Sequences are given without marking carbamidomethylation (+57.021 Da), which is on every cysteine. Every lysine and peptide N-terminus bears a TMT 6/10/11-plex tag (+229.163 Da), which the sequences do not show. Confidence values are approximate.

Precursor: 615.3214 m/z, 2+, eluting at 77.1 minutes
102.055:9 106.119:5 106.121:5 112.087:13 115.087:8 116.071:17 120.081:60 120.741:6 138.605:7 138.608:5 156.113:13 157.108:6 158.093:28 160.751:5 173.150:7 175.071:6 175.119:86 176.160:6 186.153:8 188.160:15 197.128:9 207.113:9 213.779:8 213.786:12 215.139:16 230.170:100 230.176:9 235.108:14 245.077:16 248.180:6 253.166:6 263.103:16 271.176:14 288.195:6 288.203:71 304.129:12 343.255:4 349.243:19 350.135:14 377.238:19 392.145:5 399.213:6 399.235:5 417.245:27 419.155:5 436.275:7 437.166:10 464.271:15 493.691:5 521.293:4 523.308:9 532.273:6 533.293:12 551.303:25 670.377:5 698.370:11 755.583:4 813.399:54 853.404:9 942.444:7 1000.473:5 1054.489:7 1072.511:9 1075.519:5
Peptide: FSSFDEIR
ID confidence: 99%
Molecular formula: C53[13C]4H85N12[15N]O17
Precursor mass error: -0.7 ppm
Bonds covered: 7 of 7
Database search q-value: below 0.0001
Observed mass: 1228.628 Da
Annotation:
mz,ion
102.055,imm(E)
112.087,imm(R-NH3)
120.081,imm(F)
157.108,y1-H2O
158.093,y1-NH3
175.071,internal-SS
175.119,y1
207.113,internal-SF-CO
230.170,intact tag
235.108,internal-SF
245.077,internal-DE
263.103,internal-FD
271.176,y2-NH3
288.203,y2
349.243,a1
350.135,internal-SFD
377.238,b1
392.145,internal-FDE
399.235,y3-H2O
417.245,y3
436.275,a2
437.166,internal-SSFD
464.271,b2
523.308,a3
532.273,y4
533.293,b3-H2O
551.303,b3
670.377,a4
698.370,b4
813.399,b5
853.404,y7
942.444,b6

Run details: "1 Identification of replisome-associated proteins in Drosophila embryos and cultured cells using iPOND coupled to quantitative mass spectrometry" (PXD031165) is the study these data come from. Organism: Drosophila melanogaster. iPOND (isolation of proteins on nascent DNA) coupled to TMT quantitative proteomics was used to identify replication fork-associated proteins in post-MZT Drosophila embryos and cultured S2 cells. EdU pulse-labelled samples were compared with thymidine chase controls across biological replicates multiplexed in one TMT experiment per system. Experimental condition: material: whole embryos; time: 3-5 h after egg laying (post-MZT); extract: iPOND streptavidin pull-down of EdU-labelled nascent chromatin; multiplexed conditions: EdU pulse and thymidine chase replicates. The proteins had been digested by trypsin. Fragmentation: HCD.